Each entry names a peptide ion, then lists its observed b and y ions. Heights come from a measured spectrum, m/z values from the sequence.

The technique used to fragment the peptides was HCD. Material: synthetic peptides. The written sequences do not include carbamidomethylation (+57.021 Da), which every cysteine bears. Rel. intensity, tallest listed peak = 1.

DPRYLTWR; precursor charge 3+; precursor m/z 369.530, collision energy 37
175.12 1.00 [y1], 213.09 0.02 [b2], 361.20 0.67 [y2], 369.19 0.31 [b3], 447.75 0.04 [y6²⁺]
462.25 0.82 [y3], 496.28 0.08 [y7²⁺], 532.25 0.07 [b4], 575.33 0.09 [y4], 738.39 0.09 [y5]

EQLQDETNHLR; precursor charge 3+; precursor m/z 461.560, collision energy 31
175.12 0.43 [y1], 213.13 0.09 [y3²⁺], 258.11 0.22 [b2], 270.16 0.09 [y4²⁺], 288.20 0.37 [y2]
320.68 0.33 [y5²⁺], 385.20 0.24 [y6²⁺], 425.26 0.41 [y3], 442.71 1.00 [y7²⁺], 506.74 0.37 [y8²⁺]
539.30 0.41 [y4], 563.29 0.41 [y9²⁺], 640.35 0.54 [y5], 769.40 0.28 [y6], 884.42 0.83 [y7]
1012.48 0.04 [y8]

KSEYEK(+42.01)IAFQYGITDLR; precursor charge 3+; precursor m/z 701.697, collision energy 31
175.12 0.10 [y1], 288.20 0.59 [y2], 403.23 0.03 [y3], 404.20 0.19 [b6²⁺], 419.23 0.02 [y7²⁺]
460.74 0.10 [b7²⁺], 496.26 0.09 [b8²⁺], 504.28 0.24 [y4], 569.79 0.03 [b9²⁺], 617.36 0.17 [y5]
637.28 0.03 [b5], 674.38 0.94 [y6], 715.35 0.02 [b11²⁺], 807.39 0.45 [b6], 837.45 1.00 [y7]
920.47 0.36 [b7], 965.51 0.30 [y8], 991.51 0.56 [b8], 1112.57 0.22 [y9], 1138.58 0.20 [b9]
1183.61 0.17 [y10], 1266.64 0.12 [b10]

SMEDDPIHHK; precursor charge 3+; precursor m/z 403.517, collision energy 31
147.11 0.21 [y1], 219.08 0.21 [b2], 284.17 0.48 [y2], 316.19 1.00 [y5²⁺], 348.12 0.02 [b3]
373.70 0.18 [y6²⁺], 421.23 0.62 [y3], 431.21 0.14 [y7²⁺], 495.74 0.20 [y8²⁺], 534.31 0.19 [y4]
561.26 0.05 [y9²⁺], 578.18 0.01 [b5], 631.37 0.64 [y5], 746.39 0.13 [y6], 861.42 0.12 [y7]
990.46 0.04 [y8]

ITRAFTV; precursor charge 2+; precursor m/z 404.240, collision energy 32
118.09 0.50 [y1], 215.14 0.06 [b2], 219.13 0.30 [y2], 345.70 0.02 [b6²⁺], 371.24 0.21 [b3]
442.28 0.22 [b4], 589.35 0.70 [b5], 593.34 0.25 [y5], 690.39 0.37 [b6], 694.39 1.00 [y6]

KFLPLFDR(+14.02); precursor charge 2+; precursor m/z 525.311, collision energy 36
189.13 0.25 [y1], 276.17 0.06 [b2], 304.16 0.02 [y2], 331.19 0.10 [y5²⁺], 389.25 0.11 [b3]
451.23 0.06 [y3], 564.31 0.08 [y4], 661.37 1.00 [y5], 774.45 0.35 [y6], 921.52 0.26 [y7]

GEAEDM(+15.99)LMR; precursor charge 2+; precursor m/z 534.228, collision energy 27
175.12 0.27 [y1], 187.07 0.95 [b2], 258.11 0.31 [b3], 306.16 0.24 [y2], 341.16 0.04 [y5²⁺]
387.15 0.07 [b4], 405.68 0.03 [y6²⁺], 419.24 0.14 [y3], 441.20 0.55 [y7²⁺], 505.72 0.02 [y8²⁺]
566.28 0.17 [y4], 681.31 0.76 [y5], 762.30 0.02 [b7], 810.35 0.62 [y6], 881.39 1.00 [y7]